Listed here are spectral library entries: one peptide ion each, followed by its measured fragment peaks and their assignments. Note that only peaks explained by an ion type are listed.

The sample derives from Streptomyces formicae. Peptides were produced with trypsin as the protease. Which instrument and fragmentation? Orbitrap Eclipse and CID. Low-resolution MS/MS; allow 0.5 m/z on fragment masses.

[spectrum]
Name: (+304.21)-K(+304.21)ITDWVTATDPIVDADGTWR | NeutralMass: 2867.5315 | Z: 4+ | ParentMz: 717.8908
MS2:
361.11 7 (y2)
519.27 18 (y4)
533.84 17 (b4^2)
565.23 65 (y10^2)
634.29 19 (y5)
676.43 42 (b6^2)
705.40 15 (y6)
708.96 14 (y13^2)
812.99 19 (b9^2)
820.35 32 (y7)
821.38 19 (y7 iso1)
870.42 100 (b10^2)
919.43 32 (y8)
920.50 12 (y8 iso1)
975.51 21 (b12^2)
1129.53 43 (y10)
1130.53 32 (y10 iso1)
ID confidence: almost certain, 99%